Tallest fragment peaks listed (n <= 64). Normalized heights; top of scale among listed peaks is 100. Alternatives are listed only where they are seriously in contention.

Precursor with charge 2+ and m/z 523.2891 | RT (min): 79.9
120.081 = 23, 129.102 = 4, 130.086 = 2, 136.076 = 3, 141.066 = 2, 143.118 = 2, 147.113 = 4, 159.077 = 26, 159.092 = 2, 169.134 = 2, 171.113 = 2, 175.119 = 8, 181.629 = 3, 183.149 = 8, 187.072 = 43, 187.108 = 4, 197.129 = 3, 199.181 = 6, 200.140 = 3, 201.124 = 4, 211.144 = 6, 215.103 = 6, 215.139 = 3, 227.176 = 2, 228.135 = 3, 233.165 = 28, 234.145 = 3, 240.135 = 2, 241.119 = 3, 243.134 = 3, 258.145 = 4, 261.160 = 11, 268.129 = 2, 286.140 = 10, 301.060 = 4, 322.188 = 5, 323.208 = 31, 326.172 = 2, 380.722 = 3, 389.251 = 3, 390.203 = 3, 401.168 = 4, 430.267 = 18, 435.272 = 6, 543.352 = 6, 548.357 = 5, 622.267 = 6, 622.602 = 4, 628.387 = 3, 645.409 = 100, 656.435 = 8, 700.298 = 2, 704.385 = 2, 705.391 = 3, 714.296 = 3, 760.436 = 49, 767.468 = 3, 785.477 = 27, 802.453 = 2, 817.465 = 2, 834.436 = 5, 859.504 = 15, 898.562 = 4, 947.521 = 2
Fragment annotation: 175.119 is y1+ | 322.188 is y2+ | 435.272 is y3+ | 548.357 is y4+ | 645.409 is y5+ | 323.208 is y5++ | 760.436 is y6+ | 380.722 is y6++ | 859.504 is y7+ | 187.072 is b2+ | 286.140 is b3+ | 401.168 is b4+ | 628.387 is y5-NH3+ | 268.129 is b3-H2O+ | 159.077 is a2+ | 258.145 is a3+ | 143.118 is internal AV-CO | 171.113 is internal AV | 183.149 is internal PL-CO | 187.108 is internal VD-CO | 199.181 is internal LL-CO | 211.144 is internal PL | 215.103 is internal VD | 227.176 is internal LL | 233.165 is internal LF-CO | 261.160 is internal LF | 326.172 is internal DPL | 120.081 is F immonium
Candidate peptides: {"DAVDPLLFR": 0.99}
Explained intensity: 73%
Cleavages seen: 7 of 8
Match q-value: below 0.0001
Order not fixed by the main ion series: D1-A2

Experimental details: Sample source (organism): Cricetulus griseus. Sample details: strain: CHO-K1GS (non-antibody producing); material: cell pellet; medium: CD FortiCHO with 4 mM L-glutamine; treatment: cycloheximide before harvest; dose: 100 µg/ml for 5 min; time: 96 h (exponential phase). For digestion, trypsin was used. The instrument was Orbitrap Eclipse, and the fragmentation method was HCD.